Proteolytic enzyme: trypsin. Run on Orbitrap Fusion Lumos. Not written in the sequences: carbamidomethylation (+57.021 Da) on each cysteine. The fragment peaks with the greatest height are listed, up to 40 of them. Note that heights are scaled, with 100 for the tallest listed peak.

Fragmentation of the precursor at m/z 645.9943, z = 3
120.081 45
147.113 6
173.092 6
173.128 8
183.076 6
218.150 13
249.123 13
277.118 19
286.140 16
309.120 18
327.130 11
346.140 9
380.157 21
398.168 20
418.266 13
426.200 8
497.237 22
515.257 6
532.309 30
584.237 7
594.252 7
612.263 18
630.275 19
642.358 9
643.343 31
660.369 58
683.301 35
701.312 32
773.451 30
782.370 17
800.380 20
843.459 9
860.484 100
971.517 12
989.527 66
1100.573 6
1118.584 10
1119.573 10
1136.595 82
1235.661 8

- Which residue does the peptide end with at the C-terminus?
  That is lysine (K).

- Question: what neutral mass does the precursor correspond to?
  By the relation M = (m/z − 1.00728) × 3, M is 1934.961 Da.

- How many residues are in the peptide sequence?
  19 residues long.

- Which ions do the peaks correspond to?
  147.113 y1 +K
218.150 y2 +A
418.266 y4 +SL
532.309 y5 +N
660.369 y6 +Q
773.451 y7 +I
860.484 y8 +S
989.527 y9 +E
1136.595 y10 +F
1235.661 y11 +V
630.275 b7
701.312 b8 +A
800.380 b9 +V
642.358 y6-H2O
643.343 y6-NH3
843.459 y8-NH3
971.517 y9-H2O
1118.584 y10-H2O
1119.573 y10-NH3
183.076 b2-H2O
327.130 b4-H2O
398.168 b5-H2O
497.237 b6-H2O
612.263 b7-H2O
683.301 b8-H2O
782.370 b9-H2O
173.092 a2
249.123 FE-CO internal
277.118 FE internal
286.140 AVD internal
120.081 immonium F

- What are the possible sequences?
  EAGSAVDAVFESIQNSLAK
Posterior probability: 99%

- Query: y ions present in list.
  y1, y2, y4, y5, y6, y7, y8, y9, y10 and y11.

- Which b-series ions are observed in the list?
  b7, b8 and b9.